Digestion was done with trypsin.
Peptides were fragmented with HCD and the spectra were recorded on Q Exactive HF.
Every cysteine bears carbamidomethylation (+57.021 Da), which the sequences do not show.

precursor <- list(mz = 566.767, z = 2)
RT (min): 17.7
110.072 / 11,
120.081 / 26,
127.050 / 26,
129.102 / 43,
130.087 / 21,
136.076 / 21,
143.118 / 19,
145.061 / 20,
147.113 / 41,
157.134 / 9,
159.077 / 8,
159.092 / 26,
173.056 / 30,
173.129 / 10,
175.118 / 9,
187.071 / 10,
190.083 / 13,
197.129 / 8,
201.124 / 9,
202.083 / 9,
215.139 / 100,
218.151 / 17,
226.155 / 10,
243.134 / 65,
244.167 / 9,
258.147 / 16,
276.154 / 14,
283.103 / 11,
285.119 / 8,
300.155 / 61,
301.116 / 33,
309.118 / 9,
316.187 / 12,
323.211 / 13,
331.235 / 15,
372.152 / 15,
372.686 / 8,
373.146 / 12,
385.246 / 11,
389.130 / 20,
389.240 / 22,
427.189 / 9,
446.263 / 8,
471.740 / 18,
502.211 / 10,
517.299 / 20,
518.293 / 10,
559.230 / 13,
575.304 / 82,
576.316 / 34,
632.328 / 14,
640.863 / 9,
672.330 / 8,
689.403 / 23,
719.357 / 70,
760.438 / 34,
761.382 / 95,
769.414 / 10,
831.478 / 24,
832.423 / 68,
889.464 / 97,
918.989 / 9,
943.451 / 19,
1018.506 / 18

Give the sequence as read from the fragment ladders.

Precursor neutral mass is 1131.519 Da (m/z 566.767, charge state 2+).

y series | from C-terminus | start H2O + H+ (19.018):
y1 147.113: +128.095 = K
y2 276.154: +129.041 = E
y3 389.240: +113.086 = L/I
y? 575.304: +186.064 = tentatively W, or A + D, or E + G, order unknown
y? 761.382: +186.078 = W
y? 832.423: +71.041 = A
From the last y ion to the intact peptide (MH+): 300.10 = tentatively H + Y, or N + W, order unknown

The b series goes from the N-terminus, and its starting value is a proton (1.007):
b2 173.056: +172.049 = tentatively D + G, order unknown
b3 301.116: +128.060 = Q
b4 372.152: +71.036 = A

That gives {172.049}QAW{186.064}LEK; these steps do not settle the rest. Mass does not tell L from I, so L stands for either.

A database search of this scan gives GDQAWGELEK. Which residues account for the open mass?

172.049: GD, 172.048 by calculation
186.064: GE, 186.064 by calculation
Total: 1131.520 Da calculated, 1131.519 Da from the precursor.

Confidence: 99%
Marked peaks: y1-H2O = 129.102, y1-NH3 = 130.087, a2 = 145.061, y1 = 147.113, immonium W = 159.092, b2 = 173.056, y2-H2O = 258.147, y2 = 276.154, b3-H2O = 283.103, internal-GEL = 300.155, b3 = 301.116, b4 = 372.152, y6-NH3(2+) = 372.686, y3 = 389.240, y8-H2O(2+) = 471.740, y5 = 575.304, y6 = 761.382, y7 = 832.423, y8-NH3 = 943.451